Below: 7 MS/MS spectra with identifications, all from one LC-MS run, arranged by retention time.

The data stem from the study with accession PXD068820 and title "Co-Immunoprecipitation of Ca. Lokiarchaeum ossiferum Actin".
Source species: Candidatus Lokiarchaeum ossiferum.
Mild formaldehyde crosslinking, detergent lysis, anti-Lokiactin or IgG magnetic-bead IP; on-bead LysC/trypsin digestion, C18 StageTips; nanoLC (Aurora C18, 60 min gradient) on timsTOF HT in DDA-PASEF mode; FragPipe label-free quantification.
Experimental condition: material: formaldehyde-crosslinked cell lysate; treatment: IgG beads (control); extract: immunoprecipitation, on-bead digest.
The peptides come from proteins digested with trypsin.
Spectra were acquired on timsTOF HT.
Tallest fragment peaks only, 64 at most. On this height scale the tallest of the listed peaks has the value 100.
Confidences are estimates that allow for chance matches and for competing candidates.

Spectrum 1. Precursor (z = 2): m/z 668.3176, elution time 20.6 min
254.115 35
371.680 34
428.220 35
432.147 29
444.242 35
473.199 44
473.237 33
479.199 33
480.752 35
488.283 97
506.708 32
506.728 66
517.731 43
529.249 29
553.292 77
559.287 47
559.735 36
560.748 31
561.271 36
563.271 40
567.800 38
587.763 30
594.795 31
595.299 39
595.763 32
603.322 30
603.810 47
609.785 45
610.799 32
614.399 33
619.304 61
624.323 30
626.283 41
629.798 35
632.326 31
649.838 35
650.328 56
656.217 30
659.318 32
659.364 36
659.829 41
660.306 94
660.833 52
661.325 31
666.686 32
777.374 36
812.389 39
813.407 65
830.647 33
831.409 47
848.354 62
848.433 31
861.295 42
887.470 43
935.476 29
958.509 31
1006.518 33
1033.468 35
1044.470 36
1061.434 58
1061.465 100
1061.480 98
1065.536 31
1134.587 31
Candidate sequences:
  DDFAGARDNVQK [0.99]
Intensity explained: 20% | Backbone bonds with an ion: 6 of 11 | Taxon: Candidatus Lokiarchaeum
Peak annotations:
mz,ion
1061.465,b10
488.283,y4
553.292,y10++
848.354,b8
887.470,y8
1033.468,a10
444.242,y8++
610.799,y11++
659.318,precursor-H2O++
958.509,y9

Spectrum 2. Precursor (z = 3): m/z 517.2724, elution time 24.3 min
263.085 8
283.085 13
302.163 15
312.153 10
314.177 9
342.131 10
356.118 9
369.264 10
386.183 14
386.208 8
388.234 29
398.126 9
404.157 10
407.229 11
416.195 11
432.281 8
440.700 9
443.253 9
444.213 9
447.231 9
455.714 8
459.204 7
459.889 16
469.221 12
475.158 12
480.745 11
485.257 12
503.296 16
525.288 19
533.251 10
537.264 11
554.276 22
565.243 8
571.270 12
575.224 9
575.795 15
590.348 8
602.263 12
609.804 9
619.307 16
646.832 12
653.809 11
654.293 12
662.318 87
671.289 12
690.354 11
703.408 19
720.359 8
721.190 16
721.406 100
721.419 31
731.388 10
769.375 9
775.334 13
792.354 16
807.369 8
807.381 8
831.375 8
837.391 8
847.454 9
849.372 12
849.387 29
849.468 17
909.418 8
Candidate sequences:
  IISEEEQPVHGGVR [0.90]
Intensity explained: 35% | Backbone bonds with an ion: 6 of 13 | Taxon: Candidatus Lokiarchaeum
Peak annotations:
mz,ion
721.406,y7
662.318,y12++
388.234,y4
554.276,y10++
525.288,y5
849.468,y8
653.809,y12-NH3++
480.745,y9-H2O++
609.804,y11-H2O++
314.177,y3-NH3
443.253,b4
909.418,b8-NH3

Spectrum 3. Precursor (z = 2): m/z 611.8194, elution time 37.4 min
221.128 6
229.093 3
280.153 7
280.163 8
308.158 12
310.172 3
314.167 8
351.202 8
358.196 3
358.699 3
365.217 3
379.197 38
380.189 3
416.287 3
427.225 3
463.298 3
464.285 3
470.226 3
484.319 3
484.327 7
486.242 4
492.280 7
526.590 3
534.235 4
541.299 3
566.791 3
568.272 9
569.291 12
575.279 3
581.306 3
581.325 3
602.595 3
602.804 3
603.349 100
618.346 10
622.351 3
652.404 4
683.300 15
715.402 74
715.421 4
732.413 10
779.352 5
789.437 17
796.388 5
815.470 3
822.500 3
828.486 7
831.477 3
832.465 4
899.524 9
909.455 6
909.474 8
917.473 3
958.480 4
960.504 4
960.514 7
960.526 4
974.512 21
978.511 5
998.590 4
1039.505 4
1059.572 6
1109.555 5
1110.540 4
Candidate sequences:
  LAELLDSNGYK [0.90]
Intensity explained: 11% | Backbone bonds with an ion: 6 of 10 | Taxon: Candidatus Lokiarchaeum
Peak annotations:
mz,ion
683.300,y6
568.272,y5
909.474,y8
314.167,b3
796.388,y7
1109.555,y10
779.352,y7-NH3
310.172,y2
602.804,precursor-H2O++

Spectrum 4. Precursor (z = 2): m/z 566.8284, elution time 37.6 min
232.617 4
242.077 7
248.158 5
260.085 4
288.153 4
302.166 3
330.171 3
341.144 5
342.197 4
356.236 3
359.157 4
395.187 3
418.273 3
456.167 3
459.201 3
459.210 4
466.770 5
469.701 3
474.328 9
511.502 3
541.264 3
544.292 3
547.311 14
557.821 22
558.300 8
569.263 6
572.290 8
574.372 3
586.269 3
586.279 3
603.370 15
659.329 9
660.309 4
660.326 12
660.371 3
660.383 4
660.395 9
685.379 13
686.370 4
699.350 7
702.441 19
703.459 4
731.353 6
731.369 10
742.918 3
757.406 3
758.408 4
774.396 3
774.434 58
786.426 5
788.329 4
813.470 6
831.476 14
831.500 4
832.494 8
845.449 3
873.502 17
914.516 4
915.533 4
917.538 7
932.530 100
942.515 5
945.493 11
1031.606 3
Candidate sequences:
  TVTEVELITK [0.99]
Intensity explained: 40% | Backbone bonds with an ion: 7 of 9 | Taxon: Candidatus Lokiarchaeum
Peak annotations:
mz,ion
932.530,y8
557.821,precursor-H2O++
702.441,y6
603.370,y5
831.476,y7
474.328,y4
659.329,b6
813.470,y7-H2O
248.158,y2
466.770,y8++
459.210,internal TEVE
914.516,y8-H2O
1031.606,y9
302.166,b3

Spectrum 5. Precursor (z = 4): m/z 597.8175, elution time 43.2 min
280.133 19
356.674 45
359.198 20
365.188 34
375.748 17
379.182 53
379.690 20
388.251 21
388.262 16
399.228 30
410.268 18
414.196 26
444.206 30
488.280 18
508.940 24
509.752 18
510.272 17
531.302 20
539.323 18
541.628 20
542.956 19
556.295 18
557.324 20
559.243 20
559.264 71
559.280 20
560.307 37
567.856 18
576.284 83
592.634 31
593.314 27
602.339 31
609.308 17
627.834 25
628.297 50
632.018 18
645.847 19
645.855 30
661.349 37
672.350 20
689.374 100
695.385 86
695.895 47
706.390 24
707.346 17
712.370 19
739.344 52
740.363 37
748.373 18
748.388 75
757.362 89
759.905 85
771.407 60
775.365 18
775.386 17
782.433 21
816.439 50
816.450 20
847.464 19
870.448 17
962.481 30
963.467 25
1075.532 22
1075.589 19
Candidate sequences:
  RLEC(cam)PTLEVSKLDVSTGDIGAK [0.99]
Intensity explained: 43% | Backbone bonds with an ion: 13 of 21 | Taxon: Candidatus Lokiarchaeum
Peak annotations:
mz,ion
757.362,b6
695.385,y14++
759.905,y15++
748.388,y8
559.264,b4
771.407,b13++
379.182,b6++
739.344,b6-H2O
560.307,y6
661.349,y7
602.339,y12++
962.481,y10
399.228,b3
593.314,precursor-H2O++++
388.251,y4
816.450,y16++
847.464,y9
645.847,y13++
280.133,b4++
870.448,b7

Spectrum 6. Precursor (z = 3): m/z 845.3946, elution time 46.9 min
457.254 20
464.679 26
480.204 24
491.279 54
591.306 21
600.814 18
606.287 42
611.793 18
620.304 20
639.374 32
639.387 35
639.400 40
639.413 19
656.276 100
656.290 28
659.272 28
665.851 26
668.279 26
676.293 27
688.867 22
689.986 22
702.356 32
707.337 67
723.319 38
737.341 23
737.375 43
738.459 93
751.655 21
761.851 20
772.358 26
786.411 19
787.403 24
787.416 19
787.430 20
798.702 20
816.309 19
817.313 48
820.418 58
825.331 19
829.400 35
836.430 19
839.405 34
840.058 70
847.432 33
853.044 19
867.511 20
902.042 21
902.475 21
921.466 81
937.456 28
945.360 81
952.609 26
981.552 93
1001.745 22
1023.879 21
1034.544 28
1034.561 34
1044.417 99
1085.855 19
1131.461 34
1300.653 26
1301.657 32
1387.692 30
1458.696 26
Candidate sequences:
  RNVVGIVENMSGFSVEC(cam)PDC(cam)HK [0.90]
Intensity explained: 38% | Backbone bonds with an ion: 10 of 21 | Taxon: Candidatus Lokiarchaeum
Peak annotations:
mz,ion
656.276,y5
1044.417,y8
738.459,b7
981.552,b9
945.360,y7
491.279,b9++
737.375,b14-NH3++
639.400,b6
1131.461,y9
702.356,b13++
659.272,y11-H2O++
668.279,y11++
591.306,b11-H2O++
620.304,b12-NH3++
867.511,b8
816.309,y6
786.411,b15-H2O++
825.331,y14-H2O++

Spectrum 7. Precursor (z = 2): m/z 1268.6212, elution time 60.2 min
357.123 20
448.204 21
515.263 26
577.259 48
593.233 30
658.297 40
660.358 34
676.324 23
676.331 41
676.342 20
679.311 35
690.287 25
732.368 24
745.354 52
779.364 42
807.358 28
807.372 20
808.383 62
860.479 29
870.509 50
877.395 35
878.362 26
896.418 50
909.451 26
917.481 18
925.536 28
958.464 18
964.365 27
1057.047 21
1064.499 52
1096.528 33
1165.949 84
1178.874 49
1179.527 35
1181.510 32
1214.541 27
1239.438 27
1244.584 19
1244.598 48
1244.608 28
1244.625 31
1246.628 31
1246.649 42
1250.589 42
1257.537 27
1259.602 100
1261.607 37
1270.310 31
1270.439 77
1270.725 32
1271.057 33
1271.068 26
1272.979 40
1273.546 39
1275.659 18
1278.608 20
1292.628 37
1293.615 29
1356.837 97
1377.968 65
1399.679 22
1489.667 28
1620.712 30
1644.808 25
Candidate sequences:
  TTM(ox)LNVMSGLDLPDDGSIVLDGEK [0.85]
Intensity explained: 22% | Backbone bonds with an ion: 10 of 23 | Taxon: Candidatus Lokiarchaeum
Peak annotations:
mz,ion
1259.602,precursor-H2O++
1064.499,b10
1244.598,y12
577.259,b5
676.331,b6
1292.628,b12
1179.527,b11
877.395,b8-NH3
660.358,y6
860.479,y8
448.204,y4
807.372,b7
917.481,y9